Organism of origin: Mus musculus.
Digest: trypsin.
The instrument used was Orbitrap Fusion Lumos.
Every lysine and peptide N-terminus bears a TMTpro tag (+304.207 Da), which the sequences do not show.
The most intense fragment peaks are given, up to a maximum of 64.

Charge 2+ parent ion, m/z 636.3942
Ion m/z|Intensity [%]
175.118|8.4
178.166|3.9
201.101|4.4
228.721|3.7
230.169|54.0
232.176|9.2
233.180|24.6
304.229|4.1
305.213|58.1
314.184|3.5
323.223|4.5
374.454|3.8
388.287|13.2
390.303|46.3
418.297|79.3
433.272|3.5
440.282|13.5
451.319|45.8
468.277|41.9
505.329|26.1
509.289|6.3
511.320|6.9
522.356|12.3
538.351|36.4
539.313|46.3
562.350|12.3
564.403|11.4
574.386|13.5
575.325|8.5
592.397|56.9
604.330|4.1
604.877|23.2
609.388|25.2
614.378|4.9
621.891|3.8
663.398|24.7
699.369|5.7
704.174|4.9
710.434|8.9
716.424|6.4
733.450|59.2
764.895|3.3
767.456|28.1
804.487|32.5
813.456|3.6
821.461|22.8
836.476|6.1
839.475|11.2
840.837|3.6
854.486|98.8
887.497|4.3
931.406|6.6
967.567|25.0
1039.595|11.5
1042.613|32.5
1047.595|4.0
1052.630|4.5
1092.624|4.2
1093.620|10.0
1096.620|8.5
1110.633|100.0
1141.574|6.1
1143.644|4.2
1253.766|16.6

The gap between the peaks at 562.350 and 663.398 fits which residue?
A residue mass of 101.048, that of threonine (T), matches the observed gap of 101.048.

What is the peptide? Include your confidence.
ISGTASK
Match probability: 0.99

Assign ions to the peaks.
854.486 → y_6
418.297 → b_1
305.213 → tag ion
390.303 → a_1
451.319 → y_1
538.351 → y_2
767.456 → y_5
505.329 → b_2
609.388 → y_3
663.398 → b_4
821.461 → b_6
562.350 → b_3
710.434 → y_4
716.424 → b_5-H2O
836.476 → y_6-H2O